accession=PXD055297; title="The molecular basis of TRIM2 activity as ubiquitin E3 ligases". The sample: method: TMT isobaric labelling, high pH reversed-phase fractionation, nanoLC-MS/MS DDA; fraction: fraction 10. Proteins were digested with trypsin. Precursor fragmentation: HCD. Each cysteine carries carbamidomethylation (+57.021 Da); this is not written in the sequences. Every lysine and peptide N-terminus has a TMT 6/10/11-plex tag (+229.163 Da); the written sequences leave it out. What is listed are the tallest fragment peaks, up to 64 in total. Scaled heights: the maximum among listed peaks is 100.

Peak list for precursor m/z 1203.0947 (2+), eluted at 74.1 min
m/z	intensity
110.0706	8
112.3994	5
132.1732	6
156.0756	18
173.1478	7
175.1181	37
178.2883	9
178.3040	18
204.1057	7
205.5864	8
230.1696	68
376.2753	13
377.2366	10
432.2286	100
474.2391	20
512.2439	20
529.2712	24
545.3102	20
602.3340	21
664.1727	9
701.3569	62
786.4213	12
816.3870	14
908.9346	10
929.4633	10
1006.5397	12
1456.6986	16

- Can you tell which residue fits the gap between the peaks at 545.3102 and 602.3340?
  The residue mass of glycine (G) is 57.0215, which matches the gap of 57.0238.

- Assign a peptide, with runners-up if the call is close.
  SDLGPSYGGWQVLDATPQER
Estimated confidence: almost certain, 99%

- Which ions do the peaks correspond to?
  175.1181 is y1; 230.1696 is tag ion; 432.2286 is b2; 512.2439 is y4-NH3; 529.2712 is y4; 545.3102 is b3; 602.3340 is b4; 701.3569 is y6; 786.4213 is b6; 816.3870 is y7; 929.4633 is y8; 1456.6986 is y13

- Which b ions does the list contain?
  b2, b3, b4 and b6.

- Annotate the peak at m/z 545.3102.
  The ion observed at m/z 545.3102 is b3. It represents the first 3 residues (SDL), charge 1+.

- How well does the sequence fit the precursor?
  Computed m/z 1203.1004, giving -4.7 ppm error.